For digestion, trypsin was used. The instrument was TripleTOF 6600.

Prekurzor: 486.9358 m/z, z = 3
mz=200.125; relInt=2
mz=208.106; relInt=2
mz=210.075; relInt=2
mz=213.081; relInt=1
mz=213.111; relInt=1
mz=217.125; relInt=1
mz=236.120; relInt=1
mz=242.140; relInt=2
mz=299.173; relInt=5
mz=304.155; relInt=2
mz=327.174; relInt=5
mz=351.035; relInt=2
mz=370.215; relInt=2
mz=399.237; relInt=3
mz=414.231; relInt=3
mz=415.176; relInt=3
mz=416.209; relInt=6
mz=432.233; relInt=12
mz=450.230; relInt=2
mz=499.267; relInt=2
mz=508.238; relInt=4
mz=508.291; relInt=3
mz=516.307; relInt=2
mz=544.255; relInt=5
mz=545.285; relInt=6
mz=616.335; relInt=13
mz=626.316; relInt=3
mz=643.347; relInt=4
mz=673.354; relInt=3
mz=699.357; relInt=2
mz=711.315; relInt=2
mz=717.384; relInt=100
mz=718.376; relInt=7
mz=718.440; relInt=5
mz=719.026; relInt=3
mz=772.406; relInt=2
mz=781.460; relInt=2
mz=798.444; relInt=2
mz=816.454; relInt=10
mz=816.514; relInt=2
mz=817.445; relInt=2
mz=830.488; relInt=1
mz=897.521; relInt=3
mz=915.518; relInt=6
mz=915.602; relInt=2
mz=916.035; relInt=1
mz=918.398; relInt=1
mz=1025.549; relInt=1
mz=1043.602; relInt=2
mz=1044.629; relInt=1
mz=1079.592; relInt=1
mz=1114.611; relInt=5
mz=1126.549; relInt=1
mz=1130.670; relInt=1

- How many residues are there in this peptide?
  14 residues long.

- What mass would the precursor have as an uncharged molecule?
  By the relation M = (m/z − 1.00728) × 3, M is 1457.786 Da.

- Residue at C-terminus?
  Arginine, written R.

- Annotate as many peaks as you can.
  * 717.384 = y6
* 616.335 = y5
* 432.233 = y3
* 816.454 = y7
* 718.376 = y6 M+1
* 545.285 = y4
* 915.518 = y8
* 416.209 = b5
* 299.173 = int VAQ
* 544.255 = b6
* 327.174 = b4-H2O
* 1114.611 = y10
* 643.347 = b7
* 897.521 = y8-H2O
* 415.176 = y3-NH3
* 626.316 = b7-NH3
* 414.231 = int TALQ
* 208.106 = y3-NH3^2
* 699.357 = y6-H2O
* 1043.602 = y9
* 304.155 = y2
* 798.444 = y7-H2O
* 817.445 = y7 M+1
* 1025.549 = y9-H2O

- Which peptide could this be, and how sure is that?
  ASSVAQVVTALQER, probability 99%

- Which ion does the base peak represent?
  The ion y6 gives the peak at m/z 717.384; it corresponds to the last 6 residues (TALQER), charge 1+.

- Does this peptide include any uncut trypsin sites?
  The peptide contains none.

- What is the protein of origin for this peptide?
  ATP synthase subunit alpha, chloroplastic (atpA, A0A517LRV9), residues 203 to 216 (other genes whose proteins hold it: 2).